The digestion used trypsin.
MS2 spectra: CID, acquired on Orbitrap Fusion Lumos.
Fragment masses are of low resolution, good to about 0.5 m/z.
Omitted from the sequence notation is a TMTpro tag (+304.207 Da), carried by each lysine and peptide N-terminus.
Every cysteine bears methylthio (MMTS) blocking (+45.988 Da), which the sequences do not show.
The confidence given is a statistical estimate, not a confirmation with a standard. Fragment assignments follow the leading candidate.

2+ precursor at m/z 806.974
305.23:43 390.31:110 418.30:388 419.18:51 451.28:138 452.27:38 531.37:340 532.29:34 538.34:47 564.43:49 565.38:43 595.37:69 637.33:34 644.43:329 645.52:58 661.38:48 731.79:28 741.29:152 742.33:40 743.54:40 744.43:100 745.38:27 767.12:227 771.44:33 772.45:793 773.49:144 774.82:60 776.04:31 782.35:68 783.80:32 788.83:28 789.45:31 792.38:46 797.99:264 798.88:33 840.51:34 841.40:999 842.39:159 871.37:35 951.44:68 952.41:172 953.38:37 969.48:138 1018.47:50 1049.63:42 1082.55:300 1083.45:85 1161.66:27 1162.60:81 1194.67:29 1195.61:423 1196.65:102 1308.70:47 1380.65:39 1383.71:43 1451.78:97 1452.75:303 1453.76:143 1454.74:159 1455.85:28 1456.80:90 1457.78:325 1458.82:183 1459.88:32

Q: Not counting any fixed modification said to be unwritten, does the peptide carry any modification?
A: Negative.

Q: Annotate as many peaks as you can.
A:
mz,ion
451.28,y1 +K
538.34,y2 +S
595.37,y3 +G
744.43,y4 +C
841.40,y5 +P
969.48,y6 +Q
1082.55,y7 +L
1195.61,y8 +I
418.30,b1 +I
531.37,b2 +I
644.43,b3 +L
772.45,b4 +Q
1018.47,b6 +PC
1162.60,b8 +GS
951.44,y6-H2O
952.41,y6-NH3
390.31,a1
797.99,parent-H2O++
419.18,b1 iso1
452.27,y1 iso1
532.29,b2 iso1
645.52,b3 iso1
745.38,y4 iso1
773.49,b4 iso1
842.39,y5 iso1
953.38,y6-NH3 iso1
1083.45,y7 iso1
1196.65,y8 iso1

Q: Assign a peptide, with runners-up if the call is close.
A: IILQPCGSK
Estimated probability: 99%

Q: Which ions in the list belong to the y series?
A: y1, y2, y3, y4, y5, y6, y7 and y8.